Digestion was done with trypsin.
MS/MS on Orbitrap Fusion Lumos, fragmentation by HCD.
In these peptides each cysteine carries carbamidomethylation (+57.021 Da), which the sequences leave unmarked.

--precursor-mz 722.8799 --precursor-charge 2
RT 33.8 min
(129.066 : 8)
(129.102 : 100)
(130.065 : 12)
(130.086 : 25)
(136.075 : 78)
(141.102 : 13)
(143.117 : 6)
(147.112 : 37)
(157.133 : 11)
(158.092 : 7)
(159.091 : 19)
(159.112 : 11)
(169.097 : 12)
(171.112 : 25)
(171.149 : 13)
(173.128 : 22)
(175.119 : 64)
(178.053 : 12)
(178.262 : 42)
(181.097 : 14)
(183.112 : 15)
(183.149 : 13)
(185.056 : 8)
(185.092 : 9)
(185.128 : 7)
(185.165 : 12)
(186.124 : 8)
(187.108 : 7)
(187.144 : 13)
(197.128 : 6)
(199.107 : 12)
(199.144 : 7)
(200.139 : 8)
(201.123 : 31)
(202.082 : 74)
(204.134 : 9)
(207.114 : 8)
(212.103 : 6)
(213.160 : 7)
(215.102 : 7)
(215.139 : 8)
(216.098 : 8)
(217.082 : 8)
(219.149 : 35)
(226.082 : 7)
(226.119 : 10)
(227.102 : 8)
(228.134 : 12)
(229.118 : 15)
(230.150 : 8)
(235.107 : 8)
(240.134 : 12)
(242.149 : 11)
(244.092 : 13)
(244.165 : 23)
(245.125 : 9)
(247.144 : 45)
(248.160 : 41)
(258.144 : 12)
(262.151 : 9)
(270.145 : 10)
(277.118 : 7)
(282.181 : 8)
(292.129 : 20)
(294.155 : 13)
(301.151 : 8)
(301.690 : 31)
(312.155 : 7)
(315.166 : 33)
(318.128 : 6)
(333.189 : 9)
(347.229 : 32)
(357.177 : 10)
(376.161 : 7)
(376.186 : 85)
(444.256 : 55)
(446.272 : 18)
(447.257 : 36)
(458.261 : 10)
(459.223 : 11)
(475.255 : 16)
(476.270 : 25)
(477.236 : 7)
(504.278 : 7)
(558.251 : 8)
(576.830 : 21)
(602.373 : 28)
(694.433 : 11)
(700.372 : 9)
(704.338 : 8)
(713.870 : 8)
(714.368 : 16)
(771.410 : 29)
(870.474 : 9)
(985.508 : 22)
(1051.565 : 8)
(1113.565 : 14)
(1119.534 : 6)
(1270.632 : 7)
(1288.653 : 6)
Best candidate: SNLQDVADRLASR (0.99)
Mods: none | Chemical formula: C58H101N21O22 | Theoretical neutral mass: 1443.7430 Da | Precursor mass error: +1.6 ppm | Explained intensity: 25% | Bonds covered: 8 of 12 | Neutral mass: 1443.745 Da | Order not shown by the fragments: S1-N2, Q4-D5, V6-D8
What each peak is: b2 at 202.082, y1 at 175.119, y8^2 at 444.256, b3 at 315.166, y7-NH3 at 771.410, y5 at 602.373, y9-NH3 at 985.508, y4 at 446.272, prec-NH3^2 at 714.368, y10-NH3 at 1113.565, internal LQD at 357.177, y8-NH3 at 870.474, y2-NH3 at 245.125, y2 at 262.151, y3 at 333.189, y6-NH3 at 700.372, prec-H2O^2 at 713.870, b5 at 558.251, b2-NH3 at 185.056, y1-NH3 at 158.092, b12 at 1270.632